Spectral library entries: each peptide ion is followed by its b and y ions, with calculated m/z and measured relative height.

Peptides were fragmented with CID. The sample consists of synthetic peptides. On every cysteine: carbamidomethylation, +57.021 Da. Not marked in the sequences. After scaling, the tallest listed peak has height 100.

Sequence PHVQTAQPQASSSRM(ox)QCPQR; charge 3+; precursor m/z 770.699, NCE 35
235.119|45.68(b2) 282.150|2.03(b5^2+) 303.178|0.73(y2) 334.187|11.83(b3) 344.663|1.32(y5^2+)
400.230|1.21(y3) 430.225|2.64(b8^2+) 462.246|9.50(b4) 494.254|2.62(b9^2+) 496.232|0.82(y7^2+)
539.748|1.75(y8^2+) 560.261|2.48(y4) 563.294|4.11(b5) 573.289|1.82(b11^2+) 616.805|2.52(b12^2+)
634.331|12.52(b6) 660.321|6.19(b13^2+) 662.298|6.45(y11^2+) 688.320|16.61(y5) 738.371|100.00(b14^2+)
762.389|89.75(b7) 774.854|0.78(y13^2+) 835.355|6.01(y6) 859.442|2.27(b8) 874.402|42.90(y15^2+)
924.926|60.25(y16^2+) 991.456|4.27(y7) 1068.489|5.18(b19^2+) 1078.488|3.00(y8) 1107.019|1.52(y19^2+)
1145.570|0.43(b11) 1165.520|3.41(y9) 1252.552|3.23(y10) 1319.634|2.61(b13)

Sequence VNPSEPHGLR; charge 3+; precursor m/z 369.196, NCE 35
173.116|0.07(y3^2+) 175.119|0.55(y1) 214.119|18.09(b2) 241.645|0.08(y4^2+) 288.203|0.01(y2)
290.172|7.23(y5^2+) 311.171|0.12(b3) 345.224|0.64(y3) 354.693|2.07(y6^2+) 381.182|0.16(b7^2+)
398.203|0.79(b4) 398.209|0.79(y7^2+) 446.735|100.00(y8^2+) 466.235|0.11(b9^2+) 482.283|0.28(y4)
503.757|3.12(y9^2+) 527.246|1.18(b5) 579.336|0.71(y5) 708.379|0.11(y6) 795.411|0.02(y7)
818.379|0.01(b8)

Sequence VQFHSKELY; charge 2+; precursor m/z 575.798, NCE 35
182.081|5.76(y1) 228.134|17.38(b2) 256.634|0.03(b4^2+) 295.165|6.48(y2) 300.150|0.10(b5^2+)
320.171|0.43(y5^2+) 364.198|2.68(b6^2+) 375.203|5.32(b3) 388.701|2.98(y6^2+) 424.208|0.79(y3)
428.719|7.96(b7^2+) 462.235|15.31(y7^2+) 485.261|100.00(b8^2+) 512.262|9.50(b4) 526.264|5.95(y8^2+)
552.303|10.16(y4) 599.294|4.18(b5) 639.335|16.16(y5) 727.389|7.51(b6) 776.394|18.76(y6)
856.431|8.18(b7) 923.462|34.30(y7) 969.515|13.93(b8) 1051.521|0.43(y8)

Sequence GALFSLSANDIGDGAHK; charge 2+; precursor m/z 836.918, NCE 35
242.150|1.28(b3) 284.172|4.11(y2) 355.209|1.30(y3) 389.218|1.75(b4) 406.698|0.38(y8^2+)
412.230|16.53(y4) 463.720|0.03(y9^2+) 476.250|4.72(b5) 499.239|0.63(y10^2+) 527.257|6.47(y5)
542.755|1.55(y11^2+) 584.279|29.42(y6) 589.334|7.07(b6) 599.297|3.52(y12^2+) 642.813|10.91(y13^2+)
676.366|4.23(b7) 697.363|30.91(y7) 716.347|21.40(y14^2+) 747.404|3.24(b8) 763.865|5.47(b16^2+)
772.889|11.84(y15^2+) 808.407|2.25(y16^2+) 812.390|16.26(y8) 861.446|1.32(b9) 926.433|40.31(y9)
976.473|14.34(b10) 997.470|40.97(y10) 1084.502|100.00(y11) 1089.557|8.78(b11) 1146.579|1.45(b12)
1197.586|26.46(y12) 1261.606|13.90(b13) 1284.618|32.79(y13) 1318.627|0.88(b14) 1389.664|3.68(b15)
1431.686|5.65(y14) 1526.723|7.05(b16) 1544.770|1.17(y15)

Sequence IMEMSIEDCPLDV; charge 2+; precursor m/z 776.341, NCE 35
233.113|4.79(y2) 245.132|1.79(b2) 346.197|0.56(y3) 374.174|5.18(b3) 443.250|20.35(y4)
505.215|5.44(b4) 592.247|7.30(b5) 603.281|20.76(y5) 705.331|79.20(b6) 718.308|34.52(y6)
834.374|17.60(b7) 847.350|100.00(y7) 949.401|21.26(b8) 960.434|7.50(y8) 1047.466|15.52(y9)
1109.431|29.79(b9) 1178.507|6.59(y10) 1206.484|1.06(b10) 1307.549|0.48(y11) 1319.568|20.12(b11)
1434.595|10.80(b12) 1438.590|0.48(y12)

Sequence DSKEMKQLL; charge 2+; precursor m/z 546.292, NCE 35
203.066|3.20(b2) 230.606|2.40(b4^2+) 245.186|13.72(y2) 251.173|0.98(y4^2+) 296.126|0.83(b5^2+)
331.161|3.99(b3) 360.173|16.14(b6^2+) 373.245|5.70(y3) 381.215|0.89(y6^2+) 424.203|10.71(b7^2+)
445.262|38.01(y7^2+) 460.204|15.56(b4) 480.745|82.18(b8^2+) 488.778|100.00(y8^2+) 501.340|20.30(y4)
591.244|28.30(b5) 632.380|23.45(y5) 719.339|20.07(b6) 761.423|29.96(y6) 847.398|18.43(b7)
889.518|3.05(y7) 960.482|7.28(b8) 976.550|0.12(y8)

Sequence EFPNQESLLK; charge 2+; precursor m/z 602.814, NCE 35
260.197|2.36(y2) 277.118|2.63(b2) 295.181|0.03(y5^2+) 359.211|0.05(y6^2+) 373.281|1.07(y3)
374.171|0.31(b3) 416.232|0.10(y7^2+) 460.313|5.10(y4) 464.759|100.00(y8^2+) 488.214|0.30(b4)
538.293|1.09(y9^2+) 589.356|9.03(y5) 616.273|0.10(b5) 717.414|2.11(y6) 745.315|0.32(b6)
831.457|2.32(y7) 832.347|1.09(b7) 928.510|15.64(y8) 945.431|0.45(b8) 1058.515|0.59(b9)
1075.578|0.04(y9)

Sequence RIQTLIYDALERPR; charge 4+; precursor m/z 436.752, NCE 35
143.429|0.14(y3^3+) 175.119|0.34(y1) 186.443|0.27(y4^3+) 199.629|0.83(b3^2+) 214.640|0.06(y3^2+)
224.138|0.04(y5^3+) 250.153|1.50(b4^2+) 270.192|0.94(b2) 272.172|0.36(y2) 279.161|0.32(y4^2+)
286.159|0.27(y7^3+) 306.695|17.83(b5^2+) 335.703|0.33(y5^2+) 340.514|11.77(y8^3+) 363.237|11.72(b6^2+)
371.222|2.22(y6^2+) 378.208|14.64(y9^3+) 398.251|2.17(b3) 415.903|3.35(y10^3+) 428.273|38.96(y3)
444.769|0.54(b7^2+) 449.586|0.56(y11^3+) 491.612|0.16(b12^3+) 492.272|0.12(y12^3+) 499.299|13.88(b4)
502.282|0.45(b8^2+) 510.267|69.97(y8^2+) 523.963|0.36(b13^3+) 537.801|0.08(b9^2+) 566.809|100.00(y9^2+)
594.343|5.41(b10^2+) 612.383|11.53(b5) 623.351|1.97(y10^2+) 670.399|0.11(y5) 673.875|1.07(y11^2+)
725.467|1.77(b6) 741.437|0.08(y6) 794.446|0.01(y13^2+)

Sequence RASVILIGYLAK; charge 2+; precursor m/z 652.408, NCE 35
218.150|19.26(y2) 228.146|1.92(b2) 315.178|7.29(b3) 320.711|2.72(b6^2+) 331.234|19.42(y3)
377.253|12.27(b7^2+) 389.247|1.01(y7^2+) 405.763|23.54(b8^2+) 414.246|4.29(b4) 487.295|19.24(b9^2+)
494.297|10.58(y4) 495.323|2.54(y9^2+) 527.330|17.77(b5) 543.837|4.10(b10^2+) 551.319|63.13(y5)
574.358|3.27(y11^2+) 579.356|6.01(b11^2+) 640.414|46.97(b6) 664.403|15.28(y6) 753.498|65.48(b7)
777.487|13.05(y7) 810.520|100.00(b8) 890.571|11.33(y8) 973.583|93.26(b9) 989.639|1.87(y9)
1076.671|3.85(y10) 1086.667|77.05(b10) 1147.708|9.09(y11) 1157.704|83.01(b11)

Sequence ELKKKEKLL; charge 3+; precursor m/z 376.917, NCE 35
132.102|1.51(y1) 187.144|0.01(y3^2+) 243.134|0.15(b2) 245.186|0.74(y2) 250.166|0.01(b4^2+)
314.213|0.29(b5^2+) 315.713|3.73(y5^2+) 371.229|100.00(b3) 373.281|0.16(y3) 378.734|0.01(b6^2+)
379.760|2.30(y6^2+) 442.782|0.47(b7^2+) 443.808|2.21(y7^2+) 499.324|33.76(b4) 502.324|1.54(y4)
627.419|0.12(b5) 630.419|0.45(y5) 756.461|0.04(b6) 758.513|0.03(y6) 884.556|0.01(b7)
886.608|0.01(y7)

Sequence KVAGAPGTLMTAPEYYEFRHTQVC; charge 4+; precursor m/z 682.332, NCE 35
214.137|0.19(b5^2+) 228.171|0.68(b2) 278.117|1.47(y2) 291.174|0.18(b7^2+) 299.208|2.53(b3)
316.489|0.38(y7^3+) 341.698|2.22(b8^2+) 356.229|2.04(b4) 398.240|6.21(b9^2+) 406.175|0.40(y3)
427.266|17.52(b5) 463.760|6.56(b10^2+) 468.212|0.96(y10^3+) 474.229|1.14(y7^2+) 507.223|0.83(y4)
511.226|0.83(y11^3+) 514.284|3.35(b11^2+) 524.319|0.87(b6) 543.577|10.14(y12^3+) 549.802|12.67(b12^2+)
567.256|2.96(y13^3+) 581.341|3.37(b7) 598.329|1.38(b13^2+) 620.282|1.94(y9^2+) 644.619|11.74(y15^3+)
662.850|4.52(b14^2+) 682.313|0.33(y16^3+) 682.388|0.33(b8) 695.015|0.11(b19^3+) 715.996|1.25(y17^3+)
735.003|2.77(y18^3+) 740.702|1.14(b20^3+) 744.382|0.39(b15^2+) 766.335|1.13(y11^2+) 767.354|7.14(y19^3+)
774.384|1.63(b21^3+) 795.472|10.74(b9) 800.383|1.69(y6) 814.862|100.00(y12^2+) 817.070|4.14(b22^3+)
825.913|0.41(b16^2+) 833.719|1.64(y22^3+) 850.380|42.11(y13^2+) 866.742|1.78(y23^3+) 890.435|0.60(b17^2+)
900.904|67.68(y14^2+) 926.513|2.66(b10) 947.452|0.79(y7) 966.424|41.77(y15^2+) 1022.966|1.48(y16^2+)
1027.560|0.41(b11) 1073.490|2.86(y17^2+) 1076.494|0.26(y8) 1098.598|1.16(b12) 1102.001|0.22(y18^2+)
1110.549|0.17(b20^2+) 1150.527|0.66(y19^2+) 1195.650|0.12(b13) 1214.557|0.08(y21^2+) 1239.557|0.09(y9)
1274.636|0.03(b23^2+)

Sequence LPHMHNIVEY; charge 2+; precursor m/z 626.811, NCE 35
182.081|1.32(y1) 211.144|0.31(b2) 311.124|5.61(y2) 348.203|0.67(b3) 365.676|1.72(b6^2+)
410.192|4.85(y3) 422.218|6.67(b7^2+) 453.213|0.30(y7^2+) 471.753|14.42(b8^2+) 521.742|35.52(y8^2+)
523.276|2.93(y4) 536.274|100.00(b9^2+) 570.269|3.72(y9^2+) 616.302|2.19(b5) 637.319|0.33(y5)
730.345|2.46(b6) 774.378|1.09(y6) 843.429|15.42(b7) 905.419|0.72(y7) 942.498|34.20(b8)
1042.477|1.41(y8) 1071.540|2.81(b9)

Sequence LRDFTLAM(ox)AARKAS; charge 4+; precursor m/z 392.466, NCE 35
177.087|0.15(y2) 178.112|0.05(y5^3+) 193.113|0.37(b3^2+) 201.791|0.34(y6^3+) 231.145|0.53(y4^2+)
250.802|0.45(y7^3+) 266.648|1.81(b4^2+) 266.664|1.81(y5^2+) 270.192|0.79(b2) 274.481|4.23(y8^3+)
302.182|0.98(y6^2+) 305.182|0.39(y3) 312.176|33.50(y9^3+) 317.171|30.52(b5^2+) 345.859|9.51(y10^3+)
373.713|14.25(b6^2+) 375.700|9.38(y7^2+) 385.219|3.44(b3) 394.882|0.02(y11^3+) 409.232|1.20(b7^2+)
411.219|92.33(y8^2+) 421.561|0.23(b11^3+) 433.224|0.63(y12^3+) 464.259|0.07(b12^3+) 467.761|100.00(y9^2+)
485.258|1.45(y13^3+) 487.938|6.32(b13^3+) 518.268|10.73(b9^2+) 518.284|10.73(y10^2+) 532.288|8.45(b4)
532.320|8.45(y5) 603.357|0.91(y6) 631.837|0.27(b11^2+) 633.336|11.94(b5) 649.332|0.02(y12^2+)
727.383|0.18(y13^2+) 746.420|0.77(b6) 817.457|0.03(b7) 821.430|0.02(y8) 934.514|0.06(y9)

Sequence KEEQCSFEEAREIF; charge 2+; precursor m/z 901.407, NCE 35
258.145|1.67(b2) 279.170|0.47(y2) 387.187|6.35(b3) 408.213|0.65(y3) 455.192|0.42(b7^2+)
515.246|3.72(b4) 564.272|17.82(y9^2+) 564.314|17.82(y4) 584.235|1.33(b9^2+) 619.753|0.38(b10^2+)
635.351|60.60(y5) 644.287|0.92(y10^2+) 675.277|5.25(b5) 697.804|26.37(b11^2+) 708.317|1.22(y11^2+)
762.309|83.01(b6) 762.325|83.01(b12^2+) 764.394|43.60(y6) 772.838|1.47(y12^2+) 818.867|100.00(b13^2+)
837.359|4.57(y13^2+) 893.436|18.30(y7) 909.377|4.76(b7) 1038.420|19.06(b8) 1040.505|25.02(y8)
1127.537|44.43(y9) 1167.462|28.98(b9) 1238.499|9.42(b10) 1287.567|40.26(y10) 1394.600|2.26(b11)
1415.626|21.11(y11) 1523.643|1.71(b12) 1544.669|26.95(y12) 1636.727|0.36(b13) 1673.711|21.08(y13)